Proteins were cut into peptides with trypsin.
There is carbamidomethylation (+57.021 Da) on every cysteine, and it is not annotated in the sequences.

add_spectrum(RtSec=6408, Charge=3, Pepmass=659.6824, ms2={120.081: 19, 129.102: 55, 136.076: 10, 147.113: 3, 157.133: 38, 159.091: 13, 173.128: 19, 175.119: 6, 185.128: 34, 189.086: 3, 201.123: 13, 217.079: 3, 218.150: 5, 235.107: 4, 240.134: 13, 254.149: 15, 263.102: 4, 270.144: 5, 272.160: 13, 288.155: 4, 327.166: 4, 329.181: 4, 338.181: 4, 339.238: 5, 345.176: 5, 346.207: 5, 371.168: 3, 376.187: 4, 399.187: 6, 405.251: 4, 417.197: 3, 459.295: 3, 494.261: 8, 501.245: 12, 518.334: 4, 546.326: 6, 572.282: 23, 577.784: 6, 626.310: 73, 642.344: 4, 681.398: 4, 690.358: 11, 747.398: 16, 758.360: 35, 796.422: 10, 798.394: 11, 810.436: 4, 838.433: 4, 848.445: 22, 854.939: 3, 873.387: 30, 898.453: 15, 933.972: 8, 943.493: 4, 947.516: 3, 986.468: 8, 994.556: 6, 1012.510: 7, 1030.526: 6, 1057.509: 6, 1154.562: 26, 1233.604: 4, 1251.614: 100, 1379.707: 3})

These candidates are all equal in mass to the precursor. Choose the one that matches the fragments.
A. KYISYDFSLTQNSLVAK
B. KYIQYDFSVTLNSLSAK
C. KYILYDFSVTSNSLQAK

Candidate C. Matched b and y ions by option: 3 for A, 3 for B and 14 for C.

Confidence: confident, 99%
Marked peaks:
129.102 → y1-H2O
848.445 → y8
120.081 → Imm-F
747.398 → y7
201.123 → y2-NH3
136.076 → Imm-Y
796.422 → b6
1012.510 → b8-H2O
1030.526 → b8
546.326 → y5
346.207 → y3
218.150 → y2
329.181 → y3-NH3
943.493 → b7
518.334 → b4
681.398 → b5
405.251 → b3
947.516 → y9
147.113 → y1
459.295 → y4
Likely also present: LASLSEKPPAIDWAYYR (3+), giving y1 175.119, b2 185.128, b3 272.160, y2 338.181, y3 501.245, y4 572.282, y5 758.360, y6 873.387, y7 986.468, b10 994.556, y8 1057.509, y9 1154.562, y10 1251.614, y11 1379.707